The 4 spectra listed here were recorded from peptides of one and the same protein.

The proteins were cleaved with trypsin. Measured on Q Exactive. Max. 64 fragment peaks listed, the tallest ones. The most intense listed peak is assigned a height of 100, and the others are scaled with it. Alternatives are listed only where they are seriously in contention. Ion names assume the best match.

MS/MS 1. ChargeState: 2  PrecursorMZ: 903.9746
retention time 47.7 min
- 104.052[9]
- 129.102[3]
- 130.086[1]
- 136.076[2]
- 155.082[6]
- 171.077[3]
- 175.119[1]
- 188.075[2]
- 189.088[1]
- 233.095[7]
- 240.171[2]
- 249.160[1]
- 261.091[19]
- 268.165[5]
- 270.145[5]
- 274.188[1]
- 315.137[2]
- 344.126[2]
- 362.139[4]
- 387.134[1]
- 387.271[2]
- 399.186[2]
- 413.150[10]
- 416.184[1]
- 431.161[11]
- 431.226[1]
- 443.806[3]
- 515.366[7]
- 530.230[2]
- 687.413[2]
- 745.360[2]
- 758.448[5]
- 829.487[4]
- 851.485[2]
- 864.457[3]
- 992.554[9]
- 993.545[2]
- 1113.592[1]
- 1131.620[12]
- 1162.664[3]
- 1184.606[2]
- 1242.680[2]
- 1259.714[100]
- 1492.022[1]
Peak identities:
m/z 104.052: immonium M
m/z 129.102: y1-H2O
m/z 130.086: y1-NH3
m/z 136.076: immonium Y
m/z 155.082: int(PG)
m/z 171.077: int(TS-H2O)
m/z 189.088: int(TS)
m/z 233.095: a2
m/z 261.091: b2
m/z 268.165: int(PGI)
m/z 344.126: b3-H2O
m/z 362.139: b3
m/z 431.161: b4-H2O
m/z 515.366: y4
m/z 530.230: b5-H2O
m/z 687.413: y6
m/z 758.448: y7
m/z 829.487: y8
m/z 992.554: y9
m/z 1162.664: y11
m/z 1242.680: y12-NH3
m/z 1259.714: y12
Sequence: METSVPGIYAAGDVIRK - 99%

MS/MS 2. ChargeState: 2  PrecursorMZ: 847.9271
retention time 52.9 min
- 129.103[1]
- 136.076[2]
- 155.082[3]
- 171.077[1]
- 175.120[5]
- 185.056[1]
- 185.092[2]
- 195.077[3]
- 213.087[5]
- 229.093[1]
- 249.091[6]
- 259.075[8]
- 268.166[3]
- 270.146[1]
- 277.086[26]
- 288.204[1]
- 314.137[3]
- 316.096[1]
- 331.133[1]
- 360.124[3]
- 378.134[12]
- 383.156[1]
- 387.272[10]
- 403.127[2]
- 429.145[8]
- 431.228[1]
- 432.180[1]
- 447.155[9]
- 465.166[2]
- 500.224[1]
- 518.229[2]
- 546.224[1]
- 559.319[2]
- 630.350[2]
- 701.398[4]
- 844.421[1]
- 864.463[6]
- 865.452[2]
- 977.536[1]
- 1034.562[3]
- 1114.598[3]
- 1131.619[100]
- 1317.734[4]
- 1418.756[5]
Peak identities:
m/z 136.076: immonium Y
m/z 155.082: int(PG)
m/z 175.120: y1
m/z 213.087: b2-CH4SO
m/z 249.091: a2
m/z 259.075: b2-H2O
m/z 268.166: int(PGI)
m/z 277.086: b2
m/z 288.204: y2
m/z 314.137: b3-CH4SO
m/z 360.124: b3-H2O
m/z 378.134: b3
m/z 387.272: y3
m/z 431.228: int(PGIY)
m/z 447.155: b4-H2O
m/z 465.166: b4
m/z 546.224: b5-H2O
m/z 559.319: y5
m/z 630.350: y6
m/z 701.398: y7
m/z 864.463: y8
m/z 977.536: y9
m/z 1034.562: y10
m/z 1114.598: y11-NH3
m/z 1131.619: y11
m/z 1317.734: y13
m/z 1418.756: y14
Sequence: M(+15.99)ETSVPGIYAAGDVIR - 99%

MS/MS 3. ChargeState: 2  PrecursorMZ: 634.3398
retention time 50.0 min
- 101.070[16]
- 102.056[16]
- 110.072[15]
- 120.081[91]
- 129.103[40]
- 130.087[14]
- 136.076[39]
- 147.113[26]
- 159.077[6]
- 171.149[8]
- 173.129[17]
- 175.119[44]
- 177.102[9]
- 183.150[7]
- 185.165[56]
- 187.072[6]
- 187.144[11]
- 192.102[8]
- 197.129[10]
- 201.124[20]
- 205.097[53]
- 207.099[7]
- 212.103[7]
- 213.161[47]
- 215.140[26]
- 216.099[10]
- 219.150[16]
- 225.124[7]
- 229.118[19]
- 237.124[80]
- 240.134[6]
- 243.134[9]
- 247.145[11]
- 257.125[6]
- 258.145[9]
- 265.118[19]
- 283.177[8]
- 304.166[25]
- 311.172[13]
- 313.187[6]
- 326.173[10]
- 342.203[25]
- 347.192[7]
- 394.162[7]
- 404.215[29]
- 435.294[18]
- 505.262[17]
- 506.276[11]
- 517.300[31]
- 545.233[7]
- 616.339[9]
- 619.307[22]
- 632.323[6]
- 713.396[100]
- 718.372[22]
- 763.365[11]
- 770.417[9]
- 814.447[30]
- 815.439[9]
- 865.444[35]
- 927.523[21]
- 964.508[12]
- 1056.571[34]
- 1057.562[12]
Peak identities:
m/z 102.056: immonium E
m/z 120.081: immonium F
m/z 129.103: y1-H2O
m/z 130.087: y1-NH3
m/z 147.113: y1
m/z 177.102: a2
m/z 205.097: b2
m/z 258.145: y2-H2O
m/z 304.166: b3
m/z 347.192: y3
m/z 404.215: y4
m/z 505.262: y5
m/z 619.307: y6
m/z 718.372: y7
m/z 865.444: y8
m/z 964.508: y9
Sequence: FGVVFVNTGAEK - 99%
Further peaks fit a co-eluting peptide: IVEITPGGVIDR (2+), giving y1 175.119, b2 213.161, b3 342.203, y6 616.339, y7 713.396, y8 814.447, y9 927.523, y10 1056.571

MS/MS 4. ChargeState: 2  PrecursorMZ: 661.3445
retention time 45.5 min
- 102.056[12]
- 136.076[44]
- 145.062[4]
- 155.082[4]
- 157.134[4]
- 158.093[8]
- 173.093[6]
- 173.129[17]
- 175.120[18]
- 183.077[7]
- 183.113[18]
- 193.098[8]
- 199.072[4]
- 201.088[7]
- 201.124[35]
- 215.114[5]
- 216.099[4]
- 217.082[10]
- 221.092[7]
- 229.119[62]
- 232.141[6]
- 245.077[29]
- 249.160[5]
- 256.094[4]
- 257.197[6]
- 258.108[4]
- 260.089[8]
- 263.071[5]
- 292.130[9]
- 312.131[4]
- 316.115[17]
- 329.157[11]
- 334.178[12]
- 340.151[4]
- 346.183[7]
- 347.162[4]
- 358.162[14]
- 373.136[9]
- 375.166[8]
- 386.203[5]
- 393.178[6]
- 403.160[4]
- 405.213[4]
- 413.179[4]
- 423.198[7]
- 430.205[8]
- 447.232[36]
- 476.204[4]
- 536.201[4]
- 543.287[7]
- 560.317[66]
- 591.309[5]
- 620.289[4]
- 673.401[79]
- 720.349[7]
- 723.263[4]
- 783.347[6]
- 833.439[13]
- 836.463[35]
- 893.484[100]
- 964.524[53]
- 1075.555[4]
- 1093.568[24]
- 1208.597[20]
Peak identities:
m/z 102.056: immonium E
m/z 136.076: immonium Y
m/z 158.093: y1-NH3
m/z 173.093: int(EA-CO)
m/z 175.120: y1
m/z 183.077: int(EA-H2O)
m/z 193.098: int(GY-CO)
m/z 201.088: int(EA)
m/z 201.124: a2
m/z 215.114: y2-NH3
m/z 216.099: int(TN)
m/z 217.082: int(DE-CO)
m/z 221.092: int(GY)
m/z 229.119: b2
m/z 232.141: y2
m/z 245.077: int(DE)
m/z 258.108: int(EAG)
m/z 292.130: int(AGY)
m/z 316.115: int(DEA)
m/z 329.157: y3-NH3
m/z 334.178: int(GYI)
m/z 340.151: b3-H2O
m/z 346.183: y3
m/z 358.162: b3
m/z 373.136: int(DEAG)
m/z 386.203: int(ITNG)
m/z 405.213: int(AGYI)
m/z 430.205: y4-NH3
m/z 447.232: y4
m/z 543.287: y5-NH3
m/z 560.317: y5
m/z 673.401: y6
m/z 836.463: y7
m/z 893.484: y8
m/z 964.524: y9
m/z 1075.555: y10-H2O
m/z 1093.568: y10
m/z 1208.597: y11
Sequence: LDEAGYIITNGR - 99%
Further peaks fit a co-eluting peptide: SGDEVIESLSER (2+), giving b2 145.062, b3 260.089, y5 591.309, y6 720.349, y7 833.439

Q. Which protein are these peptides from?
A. Thioredoxin reductase (HMPREF9195_02121, A0AA87TE86, Treponema medium).

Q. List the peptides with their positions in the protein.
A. FGVVFVNTGAEK (74-85), LDEAGYIITNGR (255-266), METSVPGIYAAGDVIR (267-282), METSVPGIYAAGDVIRK (267-283).

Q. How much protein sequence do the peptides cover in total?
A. That is 41 of 317 residues, so 13%.